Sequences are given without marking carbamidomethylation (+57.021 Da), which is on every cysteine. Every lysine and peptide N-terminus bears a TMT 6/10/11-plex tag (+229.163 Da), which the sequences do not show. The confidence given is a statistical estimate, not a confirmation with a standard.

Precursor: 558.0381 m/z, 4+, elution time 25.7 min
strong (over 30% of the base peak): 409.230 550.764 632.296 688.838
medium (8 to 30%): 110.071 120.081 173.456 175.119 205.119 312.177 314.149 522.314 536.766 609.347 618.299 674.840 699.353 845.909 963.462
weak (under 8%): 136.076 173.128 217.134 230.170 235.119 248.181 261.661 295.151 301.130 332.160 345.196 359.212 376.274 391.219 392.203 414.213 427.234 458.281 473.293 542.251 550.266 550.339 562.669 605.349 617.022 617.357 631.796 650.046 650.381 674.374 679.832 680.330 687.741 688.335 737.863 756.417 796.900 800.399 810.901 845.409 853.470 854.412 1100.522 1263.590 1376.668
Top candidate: EPQDTYHYLPFSLPHR (0.99)
Mods: only the fixed ones; Molecular formula: C101[13C]4H150N25[15N]O28; Monoisotopic mass: 2228.1217 Da; Intensity explained: 83%; Bond coverage: 13 of 15; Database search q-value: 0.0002; Protein match: Clusterin (CLU, P10909); Protein's organism: Homo sapiens; Neutral mass: 2228.123 Da; Order not fixed by the main ion series: P2-D4
What each peak is:
* 409.230 = y3
* 688.838 = b9^2
* 632.296 = b8^2
* 550.764 = b7^2
* 609.347 = y5
* 963.462 = b6
* 205.119 = y3^2
* 175.119 = y1
* 110.071 = Imm-H
* 312.177 = y2
* 845.909 = b12-NH3^2
* 120.081 = Imm-F
* 699.353 = b4
* 314.149 = int(PFS-H2O)
* 522.314 = y4
* 845.409 = b12-H2O^2
* 392.203 = y3-NH3
* 235.119 = int(PH)
* 136.076 = Imm-Y
* 756.417 = y6
* 359.212 = b1
* 1376.668 = b9
* 853.470 = y7
* 1100.522 = b7
* 810.901 = b11^2
* 800.399 = b5
* 1263.590 = b8
* 230.170 = cleaved tag
* 332.160 = int(PFS)
* 295.151 = y2-NH3
* 680.330 = b9-NH3^2
* 301.130 = int(YH)
* 854.412 = b12^2
* 679.832 = b9-H2O^2
* 391.219 = y3-H2O
* 542.251 = b7-NH3^2
* 414.213 = int(HYL)
* 427.234 = y7^2
* 261.661 = y4^2

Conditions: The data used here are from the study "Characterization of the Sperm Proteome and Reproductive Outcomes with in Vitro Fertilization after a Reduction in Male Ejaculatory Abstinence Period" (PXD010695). Material from Homo sapiens was analysed. Experimental condition: material: sperm from semen; clinical group: normal. The proteins were cleaved with trypsin. The instrument in this experiment was Orbitrap Fusion; ions were fragmented by HCD.